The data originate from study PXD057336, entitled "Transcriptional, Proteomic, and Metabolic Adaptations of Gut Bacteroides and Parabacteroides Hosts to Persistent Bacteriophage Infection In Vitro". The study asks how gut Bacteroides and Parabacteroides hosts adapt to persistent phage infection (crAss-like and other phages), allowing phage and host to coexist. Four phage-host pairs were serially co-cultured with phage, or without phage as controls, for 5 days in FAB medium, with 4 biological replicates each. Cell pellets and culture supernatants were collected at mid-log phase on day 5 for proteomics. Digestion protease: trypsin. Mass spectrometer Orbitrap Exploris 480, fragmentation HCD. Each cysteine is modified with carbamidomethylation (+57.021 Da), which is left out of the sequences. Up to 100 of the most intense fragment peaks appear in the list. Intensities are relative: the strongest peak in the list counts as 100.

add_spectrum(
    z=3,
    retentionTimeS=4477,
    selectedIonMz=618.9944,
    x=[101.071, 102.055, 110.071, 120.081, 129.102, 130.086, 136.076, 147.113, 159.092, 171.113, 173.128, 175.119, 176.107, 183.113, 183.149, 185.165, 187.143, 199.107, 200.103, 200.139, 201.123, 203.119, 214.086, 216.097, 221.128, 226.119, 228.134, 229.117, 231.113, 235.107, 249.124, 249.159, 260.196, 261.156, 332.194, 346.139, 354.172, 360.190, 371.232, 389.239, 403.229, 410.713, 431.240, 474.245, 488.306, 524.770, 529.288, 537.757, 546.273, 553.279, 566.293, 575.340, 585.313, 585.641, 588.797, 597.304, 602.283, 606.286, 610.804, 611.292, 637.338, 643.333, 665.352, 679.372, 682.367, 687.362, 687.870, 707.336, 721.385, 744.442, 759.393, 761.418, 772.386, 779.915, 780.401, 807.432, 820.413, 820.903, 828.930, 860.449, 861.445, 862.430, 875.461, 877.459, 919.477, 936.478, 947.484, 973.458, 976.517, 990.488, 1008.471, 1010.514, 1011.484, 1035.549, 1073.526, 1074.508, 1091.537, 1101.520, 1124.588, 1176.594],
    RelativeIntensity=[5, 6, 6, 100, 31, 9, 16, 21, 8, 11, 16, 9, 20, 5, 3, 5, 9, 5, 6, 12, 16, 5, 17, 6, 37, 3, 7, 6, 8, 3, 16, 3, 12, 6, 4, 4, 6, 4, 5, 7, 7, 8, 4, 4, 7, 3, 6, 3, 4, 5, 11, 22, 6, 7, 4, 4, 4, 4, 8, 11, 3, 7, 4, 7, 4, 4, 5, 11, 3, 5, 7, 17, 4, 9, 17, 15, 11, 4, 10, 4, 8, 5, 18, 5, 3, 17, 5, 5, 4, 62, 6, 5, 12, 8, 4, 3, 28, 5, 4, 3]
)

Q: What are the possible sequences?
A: TPLEEHLVEGALYAANK
Estimated confidence: 99%

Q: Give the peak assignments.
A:
102.055,imm(E)
110.071,imm(H)
129.102,y1-H2O
130.086,y1-NH3
136.076,imm(Y)
147.113,y1
171.113,a2
199.107,b2
261.156,y2
332.194,y3
354.172,b6²⁺
403.229,y4
410.713,b7²⁺
524.770,b9²⁺
553.279,b10²⁺
566.293,y5
588.797,b11²⁺
606.286,PLEEH internal
679.372,y6
707.336,b6
772.386,y14²⁺
807.432,y8
820.413,b7
828.930,y15²⁺
877.459,y16²⁺
919.477,b8
936.478,y9
1035.549,y10
1176.594,b11
Likely also present: FTDNWSVELK [z=2] - b2 249.124, y2 260.196, y3 389.239, y4 488.306, y5 575.340, y6 761.418, y7 875.461, y8 990.488, y9 1091.537